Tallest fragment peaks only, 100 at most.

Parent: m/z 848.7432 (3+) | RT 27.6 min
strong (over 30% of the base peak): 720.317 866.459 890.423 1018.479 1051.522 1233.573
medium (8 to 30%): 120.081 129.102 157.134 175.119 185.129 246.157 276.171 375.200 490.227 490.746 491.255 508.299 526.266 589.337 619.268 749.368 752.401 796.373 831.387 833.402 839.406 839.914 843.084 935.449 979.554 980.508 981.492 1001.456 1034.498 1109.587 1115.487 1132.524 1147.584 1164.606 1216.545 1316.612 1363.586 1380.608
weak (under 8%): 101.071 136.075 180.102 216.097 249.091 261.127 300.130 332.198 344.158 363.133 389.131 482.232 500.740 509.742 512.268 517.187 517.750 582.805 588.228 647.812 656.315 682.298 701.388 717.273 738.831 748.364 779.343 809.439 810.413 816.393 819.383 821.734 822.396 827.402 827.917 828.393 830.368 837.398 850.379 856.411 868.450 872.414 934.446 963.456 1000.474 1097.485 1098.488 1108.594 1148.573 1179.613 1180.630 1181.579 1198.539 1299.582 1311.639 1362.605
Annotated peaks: 175.12 -> y1 +R, 246.16 -> y2 +A, 375.20 -> y3 +E, 490.23 -> y4 +D, 619.27 -> y5 +E, 720.32 -> y6 +T, 833.40 -> y7 +L, 890.42 -> y8 +G, 1018.48 -> y9 +Q, 509.74 -> y9++, 1132.52 -> y10 +N, 1233.57 -> y11 +T, 1380.61 -> y12 +M[Oxidation], 185.13 -> b2 +AL, 332.20 -> b3 +F, 589.34 -> b5 +KE, 752.40 -> b6 +Y, 490.75 -> b8++ +NN, 1051.52 -> b9 +A, 526.27 -> b9++, 1164.61 -> b10 +L, 582.81 -> b10++, 1311.64 -> b11 +M[Oxidation], 856.41 -> b15++, 872.41 -> y8-H2O, 1000.47 -> y9-H2O, 1001.46 -> y9-NH3, 500.74 -> y9-H2O++, 1216.55 -> y11-NH3, 1316.61 -> y12-CH4SO, 1362.61 -> y12-H2O, 1363.59 -> y12-NH3, 682.30 -> y12-NH3++, 738.83 -> y13-NH3++, 482.23 -> b8-NH3++, 1034.50 -> b9-NH3, 517.75 -> b9-NH3++, 1147.58 -> b10-NH3, 647.81 -> b11-NH3++, 819.38 -> b14-NH3++, 157.13 -> a2, 216.10 -> internal TN, 249.09 -> internal M[Oxidation]T, 261.13 -> internal LM[Oxidation], 276.17 -> internal FK, 300.13 -> internal NNA, 344.16 -> internal TNQ, 363.13 -> internal M[Oxidation]TN, 101.07 -> imm Q, 120.08 -> imm F, 136.08 -> imm Y
Shortlist:
- ALFKEYNNALM[Oxidation]TNQGLTEDEAR (0.99)
Modifications: oxidation on M11 | Elemental formula: C108H170N30O39S | Calculated monoisotopic mass: 2543.1962 Da | Precursor error: +4.5 ppm | Intensity explained: 66% | Bonds covered: 18 of 21 | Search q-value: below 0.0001 | Protein match: Cytochrome c class I (Celly_1057, F0RET1) | Residues whose order the peaks leave open: A1-L2, K4-E5
Another precursor seems to contribute: ASDDQAEIGGMIPHVR/2 at m/z 848.41, with 389.13 -> b4, 508.30 -> y4, 517.19 -> b5, 588.23 -> b6, 717.27 -> b7, 979.55 -> y9, 1108.59 -> y10

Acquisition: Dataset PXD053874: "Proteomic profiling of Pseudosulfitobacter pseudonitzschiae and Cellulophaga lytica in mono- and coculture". Species listed for the study: Cellulophaga lytica and Pseudosulfitobacter pseudonitzschiae. Experimental condition: material: cells from agar colonies; medium: RMAR agar (1.2% agar). Digestion was done with trypsin. Spectra were recorded on Orbitrap Exploris 480 using HCD fragmentation.